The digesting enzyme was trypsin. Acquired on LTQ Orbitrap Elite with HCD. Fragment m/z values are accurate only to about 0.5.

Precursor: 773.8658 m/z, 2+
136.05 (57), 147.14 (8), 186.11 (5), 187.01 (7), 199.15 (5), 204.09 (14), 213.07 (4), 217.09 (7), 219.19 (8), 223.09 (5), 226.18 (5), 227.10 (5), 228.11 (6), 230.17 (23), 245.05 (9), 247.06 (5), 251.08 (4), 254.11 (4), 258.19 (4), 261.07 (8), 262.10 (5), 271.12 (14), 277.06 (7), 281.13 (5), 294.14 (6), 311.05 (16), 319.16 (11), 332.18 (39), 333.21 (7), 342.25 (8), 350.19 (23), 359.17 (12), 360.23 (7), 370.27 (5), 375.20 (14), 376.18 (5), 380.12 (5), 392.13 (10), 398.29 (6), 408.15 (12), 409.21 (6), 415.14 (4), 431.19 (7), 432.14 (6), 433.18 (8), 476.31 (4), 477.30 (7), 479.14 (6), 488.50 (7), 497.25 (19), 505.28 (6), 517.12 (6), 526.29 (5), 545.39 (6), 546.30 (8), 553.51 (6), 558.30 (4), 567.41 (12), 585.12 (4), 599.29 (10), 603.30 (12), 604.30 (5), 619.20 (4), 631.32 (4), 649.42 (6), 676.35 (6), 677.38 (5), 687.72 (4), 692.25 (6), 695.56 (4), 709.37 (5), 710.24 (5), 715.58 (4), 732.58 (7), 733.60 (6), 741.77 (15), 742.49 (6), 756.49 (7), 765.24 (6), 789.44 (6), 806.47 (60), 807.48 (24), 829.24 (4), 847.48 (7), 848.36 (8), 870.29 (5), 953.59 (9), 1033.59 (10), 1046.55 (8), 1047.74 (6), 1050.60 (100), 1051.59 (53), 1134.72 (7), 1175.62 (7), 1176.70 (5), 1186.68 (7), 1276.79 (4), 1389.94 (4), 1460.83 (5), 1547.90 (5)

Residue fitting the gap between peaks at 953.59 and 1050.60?
The gap amounts to 97.01; the matching residue is proline (P) at residue mass 97.05.

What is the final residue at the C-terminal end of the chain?
Lysine (K).

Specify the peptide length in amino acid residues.
Its length is 13 residues.

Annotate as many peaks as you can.
147.14 [y1+ +K] | 204.09 [y2+ +G] | 319.16 [y3+ +D] | 546.30 [y5+ +NI] | 709.37 [y6+ +Y] | 806.47 [y7+ +P] | 953.59 [y8+ +F] | 477.30 [y8++] | 1050.60 [y9+ +P] | 599.29 [y10++ +M(ox)] | 350.19 [b3+ +VSY] | 497.25 [b4+ +M(ox)] | 186.11 [y2-H2O+] | 789.44 [y7-NH3+] | 1033.59 [y9-NH3+] | 332.18 [b3-H2O+] | 479.14 [b4-H2O+] | 136.05 [Imm-Y] | 807.48 [y7+ M+1] | 1051.59 [y9+ M+1]

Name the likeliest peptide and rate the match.
VSYM(ox)PFPYNIDGK, 0.99